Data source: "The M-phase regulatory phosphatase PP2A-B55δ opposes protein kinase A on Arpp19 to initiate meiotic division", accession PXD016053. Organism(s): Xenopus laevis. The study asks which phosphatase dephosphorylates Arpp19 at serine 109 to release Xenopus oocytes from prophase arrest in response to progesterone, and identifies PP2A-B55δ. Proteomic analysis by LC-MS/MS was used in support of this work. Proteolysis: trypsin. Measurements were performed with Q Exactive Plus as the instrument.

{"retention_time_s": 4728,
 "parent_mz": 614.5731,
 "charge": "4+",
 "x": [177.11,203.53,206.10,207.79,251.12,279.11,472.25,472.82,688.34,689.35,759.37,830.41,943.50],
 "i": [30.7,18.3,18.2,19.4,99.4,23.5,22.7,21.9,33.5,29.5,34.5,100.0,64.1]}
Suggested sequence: MFIVHTIEEIEGLIAAHEQFK 90%
Modified residues: none
Molecular formula: C113H175N27O32S
Monoisotopic mass: 2454.2617 Da
Peptide ends: one end was not made by the enzyme
Residues the ladder does not order: M1-F2, I3-L13, H17-K21
Ions assigned:
m/z 251.12: a2
m/z 279.11: b2
m/z 472.25: y8^2
m/z 688.34: y5
m/z 759.37: y6
m/z 830.41: y7
m/z 943.50: y8